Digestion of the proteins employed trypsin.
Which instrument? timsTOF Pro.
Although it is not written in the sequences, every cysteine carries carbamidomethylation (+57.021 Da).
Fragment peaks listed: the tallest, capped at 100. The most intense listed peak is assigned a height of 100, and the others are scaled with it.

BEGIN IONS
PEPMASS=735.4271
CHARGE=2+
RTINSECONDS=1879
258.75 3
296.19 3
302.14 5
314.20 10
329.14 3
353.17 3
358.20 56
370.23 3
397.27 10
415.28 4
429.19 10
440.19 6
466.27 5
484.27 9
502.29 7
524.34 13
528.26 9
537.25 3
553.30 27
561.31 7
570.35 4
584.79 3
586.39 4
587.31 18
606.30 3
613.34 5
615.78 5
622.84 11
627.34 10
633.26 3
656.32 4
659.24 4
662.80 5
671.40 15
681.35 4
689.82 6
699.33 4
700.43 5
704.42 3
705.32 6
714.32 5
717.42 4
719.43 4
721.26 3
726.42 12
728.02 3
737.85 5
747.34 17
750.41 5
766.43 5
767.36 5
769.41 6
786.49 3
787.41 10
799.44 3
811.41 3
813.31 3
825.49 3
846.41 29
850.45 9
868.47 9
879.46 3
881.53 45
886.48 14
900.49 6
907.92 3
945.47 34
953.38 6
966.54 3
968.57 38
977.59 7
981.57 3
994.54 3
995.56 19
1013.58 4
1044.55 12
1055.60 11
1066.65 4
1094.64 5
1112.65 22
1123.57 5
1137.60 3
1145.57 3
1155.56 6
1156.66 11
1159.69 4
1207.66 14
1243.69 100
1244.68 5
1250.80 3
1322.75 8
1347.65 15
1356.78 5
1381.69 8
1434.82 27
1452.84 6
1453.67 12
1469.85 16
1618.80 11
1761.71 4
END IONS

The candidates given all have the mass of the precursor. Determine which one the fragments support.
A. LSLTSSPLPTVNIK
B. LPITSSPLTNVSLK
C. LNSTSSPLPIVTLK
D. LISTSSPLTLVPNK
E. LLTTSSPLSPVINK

It's D: LISTSSPLTLVPNK.

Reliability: 99%
Ions assigned: y3 at 358.20; y5 at 570.35; y6 at 671.40; y8 at 881.53; y9 at 968.57; y10 at 1055.60; y11 at 1156.66; y12 at 1243.69; y13 at 1356.78; b5 at 502.29; b8 at 799.44; b9 at 900.49; b10 at 1013.58; b11 at 1112.65; y12-H2O^2+ at 613.34; b3-H2O at 296.19; b5-H2O at 484.27; b10-H2O at 995.56; b11-H2O at 1094.64; p-H2O^2+ at 726.42; p at 1469.85; internal PLTLV at 524.34